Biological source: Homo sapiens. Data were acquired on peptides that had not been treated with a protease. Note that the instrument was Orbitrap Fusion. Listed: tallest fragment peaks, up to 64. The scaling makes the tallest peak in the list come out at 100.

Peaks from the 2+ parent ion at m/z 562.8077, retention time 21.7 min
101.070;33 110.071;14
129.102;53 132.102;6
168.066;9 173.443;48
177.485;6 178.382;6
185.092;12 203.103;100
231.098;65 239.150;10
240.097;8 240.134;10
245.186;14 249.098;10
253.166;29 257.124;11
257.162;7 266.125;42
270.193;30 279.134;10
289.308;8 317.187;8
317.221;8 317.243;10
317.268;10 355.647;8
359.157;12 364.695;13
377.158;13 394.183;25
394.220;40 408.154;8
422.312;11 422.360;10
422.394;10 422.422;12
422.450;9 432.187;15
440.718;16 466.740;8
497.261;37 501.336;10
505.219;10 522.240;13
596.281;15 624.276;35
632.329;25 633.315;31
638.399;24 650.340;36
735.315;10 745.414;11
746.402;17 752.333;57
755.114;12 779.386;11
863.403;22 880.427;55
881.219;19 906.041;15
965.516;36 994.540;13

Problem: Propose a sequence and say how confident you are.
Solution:
1) TEQQHQKII	secure, 99%

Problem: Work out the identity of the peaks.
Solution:
immonium Q	101.070
immonium H	110.071
y1	132.102
a2	203.103
b2	231.098
y2	245.186
b3	359.157
int(QQH)	394.183
int(HQK)	394.220
b7^2+	440.718
b8^2+	497.261
y4	501.336
int(QQHQ)	522.240
a5	596.281
b5	624.276
y5	638.399
b6	752.333
b7-17	863.403
b7	880.427

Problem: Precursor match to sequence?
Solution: The theoretical m/z is 562.8066, which gives an error of +2.0 ppm.

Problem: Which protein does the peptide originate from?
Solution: Class E basic helix-loop-helix protein 41 (BHLHE41, Q9C0J9), residues 103 to 111.

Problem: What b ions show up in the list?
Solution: b2, b3, b5, b6, b7 and b8.

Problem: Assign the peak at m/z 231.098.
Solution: The m/z 231.098 peak is b2, meaning the first 2 residues (TE), charge 1+.